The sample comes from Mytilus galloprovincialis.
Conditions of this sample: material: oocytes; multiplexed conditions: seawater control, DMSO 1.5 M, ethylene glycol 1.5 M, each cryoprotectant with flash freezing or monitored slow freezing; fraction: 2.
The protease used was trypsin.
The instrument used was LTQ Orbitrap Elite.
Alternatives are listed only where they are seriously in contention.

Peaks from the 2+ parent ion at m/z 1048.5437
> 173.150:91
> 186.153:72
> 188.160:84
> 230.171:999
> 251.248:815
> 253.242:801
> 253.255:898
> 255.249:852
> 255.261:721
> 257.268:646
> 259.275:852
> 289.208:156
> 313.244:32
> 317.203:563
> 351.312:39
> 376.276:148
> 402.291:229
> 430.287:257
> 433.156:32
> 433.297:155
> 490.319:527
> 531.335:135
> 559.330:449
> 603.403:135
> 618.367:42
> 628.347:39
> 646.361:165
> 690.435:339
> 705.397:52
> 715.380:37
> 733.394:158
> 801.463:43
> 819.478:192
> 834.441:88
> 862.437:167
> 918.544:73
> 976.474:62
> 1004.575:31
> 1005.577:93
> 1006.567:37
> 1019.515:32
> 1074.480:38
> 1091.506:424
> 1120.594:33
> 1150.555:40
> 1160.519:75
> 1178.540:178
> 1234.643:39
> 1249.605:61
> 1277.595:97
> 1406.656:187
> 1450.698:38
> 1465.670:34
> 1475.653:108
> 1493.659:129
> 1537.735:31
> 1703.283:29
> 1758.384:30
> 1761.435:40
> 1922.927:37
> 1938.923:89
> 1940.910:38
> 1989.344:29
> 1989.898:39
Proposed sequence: [TMT6plex]-SIESSENDSVESIGGK[TMT6plex], 0.99
Modifications: a TMT 6/10/11-plex tag on the N-terminus and a TMT 6/10/11-plex tag on K16; Chemical formula: C81[13C]8H148N20[15N]2O35; Error: +2.0 ppm; Backbone bonds with an ion: 15 of 15; Source protein: Vitellogenin (MGAL_10B083961, A0A8B6F3S5); Location: 1583-1598; Organism: Mytilus galloprovincialis; Measured neutral mass: 2095.073 Da
Matched peaks:
376.28	y1+
433.30	y2+
490.32	y3+
603.40	y4+
690.44	y5+
819.48	y6+
918.54	y7+
1005.58	y8+
1234.64	y10+
317.20	b1+
430.29	b2+
559.33	b3+
646.36	b4+
733.39	b5+
862.44	b6+
976.47	b7+
1091.51	b8+
1178.54	b9+
1277.60	b10+
1406.66	b11+
801.46	y6-H2O+
628.35	b4-H2O+
715.38	b5-H2O+
1074.48	b8-NH3+
1160.52	b9-H2O+
289.21	a1+
402.29	a2+
531.34	a3+
618.37	a4+
705.40	a5+
834.44	a6+
1249.61	a10+
433.16	int. ESSE
230.17	whole tag